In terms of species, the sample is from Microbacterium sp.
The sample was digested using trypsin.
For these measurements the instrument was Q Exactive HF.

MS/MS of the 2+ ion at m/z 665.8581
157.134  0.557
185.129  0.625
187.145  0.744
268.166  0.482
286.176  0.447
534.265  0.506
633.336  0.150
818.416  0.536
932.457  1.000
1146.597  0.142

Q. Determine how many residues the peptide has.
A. It contains 13 residues.

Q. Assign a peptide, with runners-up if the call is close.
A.
- ALTINGQVSQGSR | 99%

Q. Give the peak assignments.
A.
- a2, 157.134
- b2, 185.129
- b3-H2O, 268.166
- b3, 286.176
- y5, 534.265
- y6, 633.336
- y8, 818.416
- y9, 932.457
- y11, 1146.597

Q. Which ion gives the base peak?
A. The signal at m/z 932.457 corresponds to y9, namely the last 9 residues (NGQVSQGSR), charge 1+.

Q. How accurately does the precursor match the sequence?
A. The calculated m/z comes out at 665.8573, for an error of +1.2 ppm.

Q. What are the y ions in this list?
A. y5, y6, y8, y9 and y11.